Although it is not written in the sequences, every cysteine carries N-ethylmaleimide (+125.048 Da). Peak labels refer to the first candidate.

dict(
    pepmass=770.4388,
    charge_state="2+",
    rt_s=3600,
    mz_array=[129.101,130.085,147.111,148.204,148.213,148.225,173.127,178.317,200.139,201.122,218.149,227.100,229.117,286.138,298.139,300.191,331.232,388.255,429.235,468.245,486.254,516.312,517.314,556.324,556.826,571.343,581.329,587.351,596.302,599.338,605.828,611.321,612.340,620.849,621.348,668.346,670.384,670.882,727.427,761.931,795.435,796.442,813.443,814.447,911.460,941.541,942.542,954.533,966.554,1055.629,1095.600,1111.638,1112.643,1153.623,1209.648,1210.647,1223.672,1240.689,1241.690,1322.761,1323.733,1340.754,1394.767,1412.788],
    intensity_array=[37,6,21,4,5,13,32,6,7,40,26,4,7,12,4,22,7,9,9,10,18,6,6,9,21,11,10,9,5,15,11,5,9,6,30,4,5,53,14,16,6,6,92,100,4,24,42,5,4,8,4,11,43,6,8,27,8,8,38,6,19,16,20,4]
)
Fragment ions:
m/z 129.101: y1-H2O
m/z 130.085: y1-NH3
m/z 147.111: y1
m/z 173.127: a2
m/z 200.139: y2-H2O
m/z 201.122: b2
m/z 218.149: y2
m/z 227.100: int(PE)
m/z 229.117: int(VE)
m/z 286.138: int(VEG)
m/z 298.139: int(PEA)
m/z 300.191: b3
m/z 331.232: y3
m/z 388.255: y4
m/z 429.235: b4
m/z 468.245: b5-H2O
m/z 486.254: b5
m/z 516.312: y6
m/z 556.324: y12++
m/z 571.343: a6
m/z 581.329: b6-H2O
m/z 587.351: y7
m/z 599.338: b6
m/z 612.340: y13-NH3++
m/z 620.849: y13++
m/z 670.384: y14++
m/z 727.427: b7
m/z 761.931: prec-NH3++
m/z 795.435: y9-H2O
m/z 796.442: y9-H2O isotope
m/z 813.443: y9
m/z 941.541: y10
m/z 1111.638: y12
m/z 1209.648: b13
m/z 1223.672: y13-NH3
m/z 1240.689: y13
Matches:
1. SLVEGLKPEAGAGLAK	high, 99%
Chemical formula: C68H118N18O22 | Calculated monoisotopic mass: 1538.8668 Da | Mass error: -2.4 ppm | Bond coverage: 12 of 15 | From protein: BY PROTMAP: gi|630343015|ref|XP_007860808.1| ANTH-domain-containing protein [Gloeophyllum trabeum ATCC 11539] gi|521730305|gb|EPQ60388.1| ANTH-domain-containing protein [Gloeophyllum trabeum ATCC 1... (FGENESH: predicted gene_5.306, A0A0K3CEC7) | Residues: 817-832 | Organism: Rhodotorula toruloides | Precursor neutral mass: 1538.863 Da | Cleavage: one end was not made by the enzyme | Order not shown by the fragments: S1-L2, P8-E9, G11-A12

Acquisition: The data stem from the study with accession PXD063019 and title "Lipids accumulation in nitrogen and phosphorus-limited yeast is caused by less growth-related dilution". The study covers Yarrowia lipolytica and Rhodotorula toruloides. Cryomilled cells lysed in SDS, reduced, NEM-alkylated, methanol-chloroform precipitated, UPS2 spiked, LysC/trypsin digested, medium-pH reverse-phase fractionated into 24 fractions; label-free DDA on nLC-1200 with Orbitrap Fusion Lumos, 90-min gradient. Conditions of this sample: strain: IFO0880; material: cells; method: label-free data-dependent acquisition, Orbitrap Fusion Lumos. Digestion was done with trypsin. Method used for fragmentation: HCD.